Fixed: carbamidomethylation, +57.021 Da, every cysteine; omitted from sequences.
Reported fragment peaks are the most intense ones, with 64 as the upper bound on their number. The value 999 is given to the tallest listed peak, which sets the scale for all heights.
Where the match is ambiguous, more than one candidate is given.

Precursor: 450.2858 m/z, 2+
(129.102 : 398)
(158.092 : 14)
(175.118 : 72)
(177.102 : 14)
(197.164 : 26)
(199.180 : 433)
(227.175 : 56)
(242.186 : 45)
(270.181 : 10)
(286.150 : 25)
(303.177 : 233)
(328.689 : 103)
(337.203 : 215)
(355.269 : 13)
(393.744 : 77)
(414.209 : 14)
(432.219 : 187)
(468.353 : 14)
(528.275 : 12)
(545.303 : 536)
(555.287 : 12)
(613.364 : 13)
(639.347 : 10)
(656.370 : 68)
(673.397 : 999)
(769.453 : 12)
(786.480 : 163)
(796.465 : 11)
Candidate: IIKIEQR (prob. 0.99)
Modified residues: none
Monoisotopic mass: 898.5600 Da
Mass error: -3.3 ppm
Cleavages seen: 6 of 6
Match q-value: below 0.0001
Protein match: Multifunctional fusion protein (fabZ, A5FFU1)
Residues: 303-309
Protein's organism: Flavobacterium johnsoniae
Annotation: y1-NH3 at 158.092, y1 at 175.118, a2 at 199.180, b2 at 227.175, internal IK at 242.186, y2-NH3 at 286.150, y2 at 303.177, y5-NH3²⁺ at 328.689, y5²⁺ at 337.203, b3 at 355.269, y6²⁺ at 393.744, y3-H2O at 414.209, y3 at 432.219, b4 at 468.353, y4-NH3 at 528.275, y4 at 545.303, y5-NH3 at 656.370, y5 at 673.397, y6-NH3 at 769.453, y6 at 786.480

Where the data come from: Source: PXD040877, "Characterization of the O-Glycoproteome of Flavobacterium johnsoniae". The biological source of the sample is Flavobacterium johnsoniae UW101. Protease for the digest: trypsin. Analysis was carried out on Orbitrap Fusion Lumos.